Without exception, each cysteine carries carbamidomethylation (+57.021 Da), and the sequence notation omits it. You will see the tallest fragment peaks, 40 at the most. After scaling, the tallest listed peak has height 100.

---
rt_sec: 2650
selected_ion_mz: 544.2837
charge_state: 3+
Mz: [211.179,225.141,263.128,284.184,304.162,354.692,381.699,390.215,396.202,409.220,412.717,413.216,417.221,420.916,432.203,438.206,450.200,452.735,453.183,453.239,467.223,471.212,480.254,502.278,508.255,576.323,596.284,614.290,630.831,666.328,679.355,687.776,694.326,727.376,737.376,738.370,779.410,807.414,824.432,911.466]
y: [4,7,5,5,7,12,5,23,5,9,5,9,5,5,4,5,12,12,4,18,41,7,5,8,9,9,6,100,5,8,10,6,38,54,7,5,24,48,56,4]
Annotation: y2 at 304.162, y6++ at 412.717, y3-NH3 at 450.200, b8++ at 452.735, y3 at 467.223, a5 at 480.254, b5 at 508.255, y4-H2O at 596.284, y4 at 614.290, y9++ at 630.831, b6 at 694.326, y5 at 727.376, b7 at 807.414, y6 at 824.432
Putative peptide: AGLEHWLPLFYER - 99%
Modified residues: none | Chemical formula: C79H111N19O19 | Protein: Transcription-repair-coupling factor (mfd, A0A0H3C9F5) | Position in protein: 257-269 | Species: Caulobacter vibrioides

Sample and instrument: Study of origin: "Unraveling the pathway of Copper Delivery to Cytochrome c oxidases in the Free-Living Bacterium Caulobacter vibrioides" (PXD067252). Biological source: Caulobacter vibrioides NA1000. Sample details: strain: NA1000; material: whole cells. Peptides were produced with trypsin as the protease. Recorded on timsTOF Pro.